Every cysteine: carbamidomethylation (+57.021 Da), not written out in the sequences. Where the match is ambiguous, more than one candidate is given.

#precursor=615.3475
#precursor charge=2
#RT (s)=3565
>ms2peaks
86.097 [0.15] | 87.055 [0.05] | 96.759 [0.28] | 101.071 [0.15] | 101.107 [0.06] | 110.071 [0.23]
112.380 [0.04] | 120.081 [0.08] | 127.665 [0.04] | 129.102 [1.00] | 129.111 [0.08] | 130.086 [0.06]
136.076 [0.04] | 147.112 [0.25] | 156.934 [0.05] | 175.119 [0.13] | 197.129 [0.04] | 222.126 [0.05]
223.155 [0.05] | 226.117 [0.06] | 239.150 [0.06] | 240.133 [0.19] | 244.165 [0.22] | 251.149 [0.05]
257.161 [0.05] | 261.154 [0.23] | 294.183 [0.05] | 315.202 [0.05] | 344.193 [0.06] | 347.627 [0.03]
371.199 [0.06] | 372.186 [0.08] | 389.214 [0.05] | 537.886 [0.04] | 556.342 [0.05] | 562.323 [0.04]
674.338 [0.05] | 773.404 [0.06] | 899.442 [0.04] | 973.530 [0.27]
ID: KQSLVDAVQNK
Estimated confidence: secure, 99%
Elemental formula: C52H92N16O18; Theoretical neutral mass: 1228.6776 Da; Precursor mass error: +2.4 ppm; Explained intensity: 62%; Protein: S1 motif domain-containing protein (TRIADDRAFT_61471, B3SB29); Precursor neutral mass: 1228.680 Da
Labelled peaks: 129.102 (y1-H2O), 973.530 (y9), 147.112 (y1), 261.154 (y2), 240.133 (b2-NH3), 101.071 (immonium Q), 86.097 (immonium L/I), 372.186 (y3-NH3), 130.086 (y1-NH3), 239.150 (b2-H2O), 101.107 (a1), 773.404 (y7), 344.193 (b3), 257.161 (b2), 674.338 (y6), 556.342 (b5), 389.214 (y3), 87.055 (immonium N)

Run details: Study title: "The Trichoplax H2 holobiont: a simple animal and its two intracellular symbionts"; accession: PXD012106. Sample source (organism): Trichoplax sp. H2. Sample conditions: material: whole animals. Enzymatic digestion was performed using trypsin. Which instrument and fragmentation? Q Exactive and HCD.